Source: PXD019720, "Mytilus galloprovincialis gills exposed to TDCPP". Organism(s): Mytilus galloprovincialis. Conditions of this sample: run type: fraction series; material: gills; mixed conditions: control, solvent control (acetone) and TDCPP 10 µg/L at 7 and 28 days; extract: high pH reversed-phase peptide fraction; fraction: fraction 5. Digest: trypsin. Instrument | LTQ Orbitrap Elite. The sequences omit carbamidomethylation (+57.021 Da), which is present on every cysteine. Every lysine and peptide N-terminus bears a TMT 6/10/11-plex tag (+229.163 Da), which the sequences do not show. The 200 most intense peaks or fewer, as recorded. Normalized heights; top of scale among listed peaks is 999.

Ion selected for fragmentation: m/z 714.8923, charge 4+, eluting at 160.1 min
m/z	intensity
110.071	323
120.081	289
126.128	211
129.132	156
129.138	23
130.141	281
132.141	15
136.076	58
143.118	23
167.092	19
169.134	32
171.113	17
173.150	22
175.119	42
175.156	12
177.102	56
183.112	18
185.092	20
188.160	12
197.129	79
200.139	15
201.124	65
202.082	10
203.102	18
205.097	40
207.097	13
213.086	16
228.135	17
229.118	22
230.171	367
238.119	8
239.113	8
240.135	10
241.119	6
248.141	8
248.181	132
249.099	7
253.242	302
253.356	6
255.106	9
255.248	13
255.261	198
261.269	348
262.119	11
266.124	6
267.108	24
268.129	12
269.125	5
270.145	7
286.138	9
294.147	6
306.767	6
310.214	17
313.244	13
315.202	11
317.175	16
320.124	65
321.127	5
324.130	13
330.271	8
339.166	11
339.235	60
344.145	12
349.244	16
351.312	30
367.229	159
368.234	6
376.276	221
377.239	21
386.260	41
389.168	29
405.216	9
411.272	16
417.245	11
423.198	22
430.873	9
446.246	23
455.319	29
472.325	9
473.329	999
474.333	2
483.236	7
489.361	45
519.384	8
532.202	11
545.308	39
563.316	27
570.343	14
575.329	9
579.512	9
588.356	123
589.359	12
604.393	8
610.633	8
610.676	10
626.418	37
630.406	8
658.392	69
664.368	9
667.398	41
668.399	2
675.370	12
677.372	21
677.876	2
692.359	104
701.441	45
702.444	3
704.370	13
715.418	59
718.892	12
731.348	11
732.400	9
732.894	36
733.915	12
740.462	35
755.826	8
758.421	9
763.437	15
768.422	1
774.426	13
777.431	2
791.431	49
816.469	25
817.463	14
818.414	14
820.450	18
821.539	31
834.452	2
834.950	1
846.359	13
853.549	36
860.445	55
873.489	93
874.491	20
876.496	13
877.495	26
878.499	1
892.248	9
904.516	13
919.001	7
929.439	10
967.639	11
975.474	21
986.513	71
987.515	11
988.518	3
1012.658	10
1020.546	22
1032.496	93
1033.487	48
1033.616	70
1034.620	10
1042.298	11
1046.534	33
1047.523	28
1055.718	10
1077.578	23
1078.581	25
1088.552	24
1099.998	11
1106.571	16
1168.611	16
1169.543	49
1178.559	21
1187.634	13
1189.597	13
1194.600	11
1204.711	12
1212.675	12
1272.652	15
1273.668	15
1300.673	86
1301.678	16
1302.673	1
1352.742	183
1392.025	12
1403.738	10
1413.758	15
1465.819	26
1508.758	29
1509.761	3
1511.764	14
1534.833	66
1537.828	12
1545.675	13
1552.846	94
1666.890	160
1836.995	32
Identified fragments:
* 376.276 = y1 +K
* 473.329 = y2 +P
* 588.356 = y3 +D
* 701.441 = y4 +L
* 816.469 = y5 +D
* 873.489 = y6 +G
* 1020.546 = y7 +F
* 1077.578 = y8 +G
* 367.229 = b1 +H
* 821.539 = b3 +PK
* 411.272 = b3^2+
* 1033.616 = b5 +PD
* 1352.742 = b8 +FGD
* 1465.819 = b9 +L
* 1552.846 = b10 +S
* 1666.890 = b11 +N
* 1836.995 = b13 +LG
* 919.001 = b13^2+
* 455.319 = y2-H2O
* 570.343 = y3-H2O
* 1534.833 = b10-H2O
* 768.422 = b10-NH3^2+
* 339.235 = a1
* 143.118 = int. LG-CO
* 171.113 = int. LG
* 177.102 = int. FG-CO
* 183.112 = int. LS-H2O
* 185.092 = int. PD-CO
* 200.139 = int. NL-CO
* 201.124 = int. LS
* 202.082 = int. SN
* 205.097 = int. FG
* 213.086 = int. PD
* 228.135 = int. NL
* 229.118 = int. DL
* 262.119 = int. GFG
* 286.138 = int. GDL
* 320.124 = int. DFG
* 344.145 = int. DLD
* 532.202 = int. PDFGD
* 667.398 = int. PKPD
* 110.071 = Imm-H
* 120.081 = Imm-F
* 230.171 = whole tag
* 126.128 = tag reporter
* 129.132 = tag reporter
* 129.138 = tag reporter
* 130.141 = tag reporter
* 321.127 = int. DFG 13C
* 368.234 = b1 13C
* 474.333 = y2 13C
* 589.359 = y3 13C
* 668.399 = int. PKPD 13C
* 702.444 = y4 13C
* 874.491 = y6 13C
* 1034.620 = b5 13C
* 1078.581 = y8 13C
Best match: HPKPDFGDLSNLGFGDLDPK
Estimated confidence: near certain
Formula: C122[13C]12H205N28[15N]3O37 | Calculated monoisotopic mass: 2855.5426 Da | Share of listed intensity explained: 57% | Bonds covered: 15 of 19 | Precursor neutral mass: 2855.540 Da